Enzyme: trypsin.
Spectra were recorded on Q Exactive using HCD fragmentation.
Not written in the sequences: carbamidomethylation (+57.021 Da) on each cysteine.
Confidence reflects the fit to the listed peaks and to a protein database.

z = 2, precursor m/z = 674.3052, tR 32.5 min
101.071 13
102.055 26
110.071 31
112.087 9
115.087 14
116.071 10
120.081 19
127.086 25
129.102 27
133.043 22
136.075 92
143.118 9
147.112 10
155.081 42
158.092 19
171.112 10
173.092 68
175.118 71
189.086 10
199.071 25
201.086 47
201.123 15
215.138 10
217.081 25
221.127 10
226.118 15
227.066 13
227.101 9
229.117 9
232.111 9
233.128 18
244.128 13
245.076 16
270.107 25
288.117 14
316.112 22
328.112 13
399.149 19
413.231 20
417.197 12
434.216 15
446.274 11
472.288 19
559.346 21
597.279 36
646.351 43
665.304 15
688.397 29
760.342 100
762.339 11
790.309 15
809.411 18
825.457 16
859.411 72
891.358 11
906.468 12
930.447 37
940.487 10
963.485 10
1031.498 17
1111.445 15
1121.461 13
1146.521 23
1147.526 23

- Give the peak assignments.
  {"175.118": "y1", "446.274": "y4", "688.397": "y6", "825.457": "y7", "413.231": "y7++", "940.487": "y8", "245.076": "b2", "158.092": "y1-NH3", "227.066": "b2-H2O", "102.055": "a1", "217.081": "a2", "665.304": "precursor-H2O++", "110.071": "Imm-H", "112.087": "Imm-R-NH3", "136.075": "Imm-Y"}

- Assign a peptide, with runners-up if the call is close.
  1) EDYDHEITGLR - 0.90
Apparently also in the isolation window: AEDTAVYYCVR, charge 2, m/z 673.81; its peaks: b2 201.086, b3 316.112, y3 434.216, y4 597.279, y5 760.342, y6 859.411, y7 930.447, y8 1031.498, y9 1146.521